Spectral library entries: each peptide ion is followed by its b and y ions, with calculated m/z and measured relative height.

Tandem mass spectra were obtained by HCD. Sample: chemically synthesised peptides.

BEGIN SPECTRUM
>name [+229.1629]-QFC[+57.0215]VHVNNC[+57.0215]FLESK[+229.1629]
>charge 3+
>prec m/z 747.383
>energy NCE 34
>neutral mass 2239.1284
peak_mz|relative abundance|Annotation
120.081|3|immonium F
358.229|8|b1
376.276|25|y1
451.231|100|b5++
463.308|50|y2
500.765|22|b6++
505.297|7|b2
557.787|29|b7++
592.350|52|y3
614.808|27|b8++
665.328|31|b3
694.824|24|b9++
705.434|45|y4
738.877|6|y10++
764.396|65|b4
768.358|10|b10++
824.900|5|b11++
852.503|24|y5
889.421|3|b12++
901.455|17|b5
1000.524|6|b6
1012.534|10|y6
1114.567|2|b7
1126.576|9|y7
1240.619|13|y8
1339.688|4|y9
END SPECTRUM

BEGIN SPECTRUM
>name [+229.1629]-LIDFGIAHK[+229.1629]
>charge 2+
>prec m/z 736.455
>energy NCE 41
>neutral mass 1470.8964
peak_mz|relative abundance|Annotation
343.254|95|b1
376.276|73|y1
456.338|26|b2
513.335|63|y2
571.365|100|b3
584.372|40|y3
697.456|5|y4
718.434|21|b4
754.477|12|y5
775.455|72|b5
888.539|27|b6
901.546|18|y6
959.576|19|b7
1016.573|7|y7
1096.635|3|b8
1129.657|5|y8
END SPECTRUM

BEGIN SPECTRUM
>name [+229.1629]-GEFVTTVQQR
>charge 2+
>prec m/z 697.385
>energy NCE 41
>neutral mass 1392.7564
peak_mz|relative abundance|Annotation
175.119|81|y1
287.192|26|b1
303.178|16|y2
416.234|76|b2
431.236|18|y3
530.305|13|y4
563.303|100|b3
631.352|11|y5
662.371|62|b4
732.400|16|y6
763.419|36|b5
831.468|9|y7
864.466|27|b6
963.535|5|b7
978.537|13|y8
1091.593|3|b8
1107.579|3|y9
END SPECTRUM

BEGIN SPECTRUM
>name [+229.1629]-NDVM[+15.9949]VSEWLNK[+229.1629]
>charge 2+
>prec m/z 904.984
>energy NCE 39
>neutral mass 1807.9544
peak_mz|relative abundance|Annotation
344.213|21|b1
376.276|31|y1
459.240|100|b2
490.319|33|y2
558.308|32|b3
603.403|18|y3
705.344|8|b4
789.482|16|y4
804.412|2|b5
891.444|1|b6
918.525|5|y5
1005.557|10|y6
1020.487|2|b7
1104.625|4|y7
END SPECTRUM

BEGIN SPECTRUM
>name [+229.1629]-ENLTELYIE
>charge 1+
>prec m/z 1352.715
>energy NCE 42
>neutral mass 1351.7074
peak_mz|relative abundance|Annotation
359.213|61|b1
473.256|100|b2
586.340|52|b3
687.387|43|b4
816.430|66|b5
929.514|9|b6
END SPECTRUM

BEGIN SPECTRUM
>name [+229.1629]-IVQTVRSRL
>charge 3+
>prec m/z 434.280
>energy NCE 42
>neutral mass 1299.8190
peak_mz|relative abundance|Annotation
132.102|9|y1
288.203|5|y2
315.706|2|y5++
343.254|100|b1
375.235|14|y3
430.259|2|y7++
442.323|63|b2
463.803|4|b6++
479.793|16|y8++
531.336|2|y4
570.381|19|b3
585.369|2|b8++
671.429|6|b4
859.511|2|y7
END SPECTRUM

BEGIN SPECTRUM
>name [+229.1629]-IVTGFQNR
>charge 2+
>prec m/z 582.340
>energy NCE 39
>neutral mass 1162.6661
peak_mz|relative abundance|Annotation
175.119|80|y1
289.162|13|y2
343.254|100|b1
417.220|8|y3
442.323|49|b2
543.370|26|b3
564.289|4|y4
600.392|92|b4
621.310|18|y5
722.358|30|y6
747.460|40|b5
821.426|62|y7
875.519|14|b6
END SPECTRUM

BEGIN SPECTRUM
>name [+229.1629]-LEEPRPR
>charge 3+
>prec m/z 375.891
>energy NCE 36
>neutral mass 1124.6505
peak_mz|relative abundance|Annotation
136.589|1|y2++
175.119|22|y1
214.640|3|y3++
263.166|100|y4++
272.172|32|y2
327.688|3|y5++
343.254|22|b1
392.209|3|y6++
428.273|1|y3
472.297|39|b2
525.326|4|y4
601.339|19|b3
783.411|2|y6
END SPECTRUM

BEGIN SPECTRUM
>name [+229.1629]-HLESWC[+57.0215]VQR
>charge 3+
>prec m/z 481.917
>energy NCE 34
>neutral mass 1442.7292
peak_mz|relative abundance|Annotation
175.119|20|y1
184.118|9|b1++
240.660|7|b2++
281.642|4|y4++
303.178|18|y2
305.182|25|b3++
348.698|18|b4++
367.229|100|b1
374.682|2|y5++
402.246|36|y3
441.737|1|b5++
480.313|33|b2
562.277|79|y4
609.356|30|b3
696.388|28|b4
748.356|22|y5
835.388|33|y6
882.467|3|b5
964.431|7|y7
END SPECTRUM

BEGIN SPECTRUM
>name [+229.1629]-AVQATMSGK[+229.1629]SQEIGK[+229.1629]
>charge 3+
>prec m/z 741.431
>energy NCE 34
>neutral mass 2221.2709
peak_mz|relative abundance|Annotation
301.207|100|b1
376.276|29|y1
400.276|84|b2
433.297|82|y2
528.334|56|b3
546.381|55|y3
599.371|34|b4
624.390|14|y7++
652.901|33|y8++
666.889|46|b9++
675.424|25|y4
696.417|41|y9++
700.419|30|b5
710.405|26|b10++
761.937|30|y10++
774.434|27|b11++
803.482|18|y5
812.461|41|y11++
831.460|12|b6
838.956|60|b12++
847.979|50|y12++
890.514|31|y6
895.498|24|b13++
912.008|45|y13++
918.492|10|b7
924.008|11|b14++
961.543|37|y14++
END SPECTRUM